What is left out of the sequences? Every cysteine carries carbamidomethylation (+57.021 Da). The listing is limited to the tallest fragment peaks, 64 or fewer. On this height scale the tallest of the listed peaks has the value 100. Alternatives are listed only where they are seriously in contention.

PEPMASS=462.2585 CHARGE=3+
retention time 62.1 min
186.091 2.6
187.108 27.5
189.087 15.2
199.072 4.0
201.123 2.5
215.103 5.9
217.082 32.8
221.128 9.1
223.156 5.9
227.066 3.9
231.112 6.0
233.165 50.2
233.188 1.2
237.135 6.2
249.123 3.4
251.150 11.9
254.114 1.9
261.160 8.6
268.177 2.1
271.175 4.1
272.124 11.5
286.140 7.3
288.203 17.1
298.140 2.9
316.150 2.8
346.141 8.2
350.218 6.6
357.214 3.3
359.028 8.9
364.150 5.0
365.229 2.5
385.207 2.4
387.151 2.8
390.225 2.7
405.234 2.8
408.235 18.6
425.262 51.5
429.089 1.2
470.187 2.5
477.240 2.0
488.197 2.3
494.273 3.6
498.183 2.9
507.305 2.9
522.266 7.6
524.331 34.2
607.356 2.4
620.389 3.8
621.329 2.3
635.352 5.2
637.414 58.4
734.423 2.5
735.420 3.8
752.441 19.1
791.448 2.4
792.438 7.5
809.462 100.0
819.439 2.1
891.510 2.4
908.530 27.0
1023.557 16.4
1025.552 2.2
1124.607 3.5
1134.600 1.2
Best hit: LFTDVGDLVHLR
Confidence: firm
PTMs: none | Elemental formula: C63H101N17O18 | Precursor mass error: +1.9 ppm | Explained intensity: 90% | Backbone bonds with an ion: 9 of 11 | Organism: Leishmania mexicana | Stretches of unproven order: L1-F2, L11-R12
Annotated peaks:
186.091 2.6 (?)
187.108 27.5 (internal DV-CO)
189.087 15.2 (internal TD-CO)
199.072 4.0 (internal TD-H2O)
201.123 2.5 (?)
215.103 5.9 (internal DV)
217.082 32.8 (internal TD)
221.128 9.1 (internal FT-CO)
223.156 5.9 (internal HL-CO)
227.066 3.9 (?)
231.112 6.0 (internal FT-H2O)
233.165 50.2 (a2+)
233.188 1.2 (?)
237.135 6.2 (internal VH)
249.123 3.4 (internal FT)
251.150 11.9 (internal HL)
254.114 1.9 (?)
261.160 8.6 (b2+)
268.177 2.1 (?)
271.175 4.1 (y2-NH3+)
272.124 11.5 (internal DVG)
286.140 7.3 (internal GDL)
288.203 17.1 (y2+)
298.140 2.9 (internal TDV-H2O)
316.150 2.8 (internal TDV)
346.141 8.2 (internal FTD-H2O)
350.218 6.6 (internal LVH)
357.214 3.3 (?)
359.028 8.9 (?)
364.150 5.0 (internal FTD)
365.229 2.5 (?)
385.207 2.4 (internal VGDL)
387.151 2.8 (internal DVGD)
390.225 2.7 (?)
405.234 2.8 (y7++)
408.235 18.6 (y3-NH3+)
425.262 51.5 (y3+)
429.089 1.2 (?)
470.187 2.5 (?)
477.240 2.0 (?)
488.197 2.3 (?)
494.273 3.6 (?)
498.183 2.9 (?)
507.305 2.9 (y4-NH3+)
522.266 7.6 (?)
524.331 34.2 (y4+)
607.356 2.4 (?)
620.389 3.8 (y5-NH3+)
621.329 2.3 (?)
635.352 5.2 (?)
637.414 58.4 (y5+)
734.423 2.5 (y6-H2O+)
735.420 3.8 (y6-NH3+)
752.441 19.1 (y6+)
791.448 2.4 (y7-H2O+)
792.438 7.5 (y7-NH3+)
809.462 100.0 (y7+)
819.439 2.1 (?)
891.510 2.4 (y8-NH3+)
908.530 27.0 (y8+)
1023.557 16.4 (y9+)
1025.552 2.2 (?)
1124.607 3.5 (y10+)
1134.600 1.2 (?)

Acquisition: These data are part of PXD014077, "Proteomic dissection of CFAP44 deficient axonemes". Derived from Leishmania mexicana MHOM/GT/2001/U1103. The study asks how loss of the axonemal protein CFAP44 changes the protein composition of the Leishmania mexicana flagellar axoneme. Flagellar skeletons were purified from CFAP44 knockout promastigotes and the parental Cas9 T7 line and compared by label-free quantitative proteomics. The sample: strain: MHOM/GT/2001/U1103 Cas9 T7; material: flagellar skeletons (axonemes) of promastigotes; genotype: parental (Cas9 T7); extract: detergent- and salt-insoluble flagellar skeleton fraction. Peptides were produced with trypsin as the protease. Recorded with HCD fragmentation (instrument: Q Exactive).